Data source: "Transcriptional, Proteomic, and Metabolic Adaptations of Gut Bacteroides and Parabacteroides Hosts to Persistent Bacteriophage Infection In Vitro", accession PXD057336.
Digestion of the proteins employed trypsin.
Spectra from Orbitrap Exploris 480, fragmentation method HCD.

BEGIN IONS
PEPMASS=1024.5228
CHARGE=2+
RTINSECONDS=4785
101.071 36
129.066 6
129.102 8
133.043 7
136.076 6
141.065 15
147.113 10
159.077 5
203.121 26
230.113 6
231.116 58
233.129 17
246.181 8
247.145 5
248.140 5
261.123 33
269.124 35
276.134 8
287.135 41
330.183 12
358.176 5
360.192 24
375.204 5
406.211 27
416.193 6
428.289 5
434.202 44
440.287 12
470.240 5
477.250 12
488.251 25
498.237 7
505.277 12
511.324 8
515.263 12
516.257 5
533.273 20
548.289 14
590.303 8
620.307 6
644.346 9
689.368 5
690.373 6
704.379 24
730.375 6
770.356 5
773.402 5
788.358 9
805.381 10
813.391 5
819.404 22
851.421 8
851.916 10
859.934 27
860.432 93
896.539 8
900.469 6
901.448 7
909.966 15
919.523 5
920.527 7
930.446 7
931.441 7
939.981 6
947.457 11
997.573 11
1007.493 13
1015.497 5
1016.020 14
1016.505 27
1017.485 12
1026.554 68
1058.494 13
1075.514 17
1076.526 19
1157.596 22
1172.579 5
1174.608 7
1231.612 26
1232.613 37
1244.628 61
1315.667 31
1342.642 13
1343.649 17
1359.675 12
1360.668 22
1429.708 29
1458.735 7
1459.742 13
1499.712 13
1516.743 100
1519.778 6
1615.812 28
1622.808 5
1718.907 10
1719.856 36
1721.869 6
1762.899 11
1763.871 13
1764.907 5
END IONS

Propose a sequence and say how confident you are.
MVVPYVQGVQQN[Deamidated]GVAAC[Carbamidomethyl]VK
Chance of being right: 99%
Other possibilities: none

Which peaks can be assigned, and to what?
immonium Q: 101.071
y1-H2O+: 129.102
immonium C(cam): 133.043
immonium Y: 136.076
y1+: 147.113
a2+: 203.121
b2+: 231.116
y2+: 246.181
b3+: 330.183
int VPY: 360.192
y3+: 406.211
y4+: 477.250
int PYVQ: 488.251
y5+: 548.289
b5+: 590.303
b6+: 689.368
y7+: 704.379
y8+: 819.404
y16-NH3++: 851.421
y16-NH3++ iso1: 851.916
y16++: 859.934
y9-NH3+: 930.446
y9-NH3+ iso1: 931.441
y9+: 947.457
precursor-H2O++: 1015.497
precursor-NH3++: 1016.020
y10-NH3+: 1058.494
y10+: 1075.514
y10+ iso1: 1076.526
y11+: 1174.608
y12+: 1231.612
y12+ iso1: 1232.613
y13-NH3+: 1342.642
y13-NH3+ iso1: 1343.649
y13+: 1359.675
y14+: 1458.735